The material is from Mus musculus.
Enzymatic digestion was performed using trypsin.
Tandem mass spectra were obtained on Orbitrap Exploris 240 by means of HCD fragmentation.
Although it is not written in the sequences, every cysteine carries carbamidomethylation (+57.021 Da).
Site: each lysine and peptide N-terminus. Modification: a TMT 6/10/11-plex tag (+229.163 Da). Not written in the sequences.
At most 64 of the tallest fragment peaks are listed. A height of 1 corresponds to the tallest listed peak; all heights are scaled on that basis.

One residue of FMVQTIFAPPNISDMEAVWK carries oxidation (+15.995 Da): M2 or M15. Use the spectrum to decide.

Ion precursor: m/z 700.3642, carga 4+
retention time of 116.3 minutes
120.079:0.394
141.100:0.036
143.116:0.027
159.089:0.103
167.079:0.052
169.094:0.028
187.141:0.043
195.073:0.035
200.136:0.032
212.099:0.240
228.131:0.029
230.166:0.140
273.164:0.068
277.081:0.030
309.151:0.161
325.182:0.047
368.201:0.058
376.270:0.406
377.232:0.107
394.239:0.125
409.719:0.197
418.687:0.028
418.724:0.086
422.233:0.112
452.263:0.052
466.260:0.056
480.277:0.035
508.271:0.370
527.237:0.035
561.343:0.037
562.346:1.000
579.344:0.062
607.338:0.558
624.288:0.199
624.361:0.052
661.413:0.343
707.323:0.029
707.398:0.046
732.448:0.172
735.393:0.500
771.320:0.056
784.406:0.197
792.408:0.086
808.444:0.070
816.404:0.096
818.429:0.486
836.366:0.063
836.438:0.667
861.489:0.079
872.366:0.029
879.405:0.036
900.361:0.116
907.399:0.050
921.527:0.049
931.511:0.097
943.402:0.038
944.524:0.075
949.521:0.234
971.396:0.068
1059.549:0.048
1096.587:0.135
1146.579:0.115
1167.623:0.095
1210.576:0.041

It is on M15, making the peptide FMVQTIFAPPNISDM[Oxidation]EAVWK. With the modification on M15 there is a fit to b3+ at 607.338, b4+ at 735.393 and b5+ at 836.438; with it on M2 there is not.

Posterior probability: 0.99
Peak annotations: 120.079 immonium F; 141.100 internal AP-CO; 159.089 immonium W; 169.094 internal AP; 200.136 internal VQ-CO; 212.099 internal PN; 228.131 internal VQ; 230.166 intact tag; 273.164 y2-NH3++; 277.081 internal M[Oxidation]E; 309.151 internal PPN; 325.182 internal PNI; 376.270 y1+; 377.232 b1+; 422.233 internal PPNI; 480.277 a2+; 508.271 b2+; 527.237 internal PNISD; 562.346 y2+; 579.344 a3+; 607.338 b3+; 624.288 internal PPNISD; 661.413 y3+; 707.398 a4+; 732.448 y4+; 735.393 b4+; 784.406 y12-CH4SO++; 808.444 a5+; 816.404 y12++; 818.429 b5-H2O+; 836.438 b5+; 861.489 y5+; 921.527 a6+; 931.511 b6-H2O+; 944.524 y6-CH4SO+; 949.521 b6+; 1059.549 y7-CH4SO+; 1096.587 b7+; 1146.579 y8-CH4SO+; 1167.623 b8+; 1210.576 y8+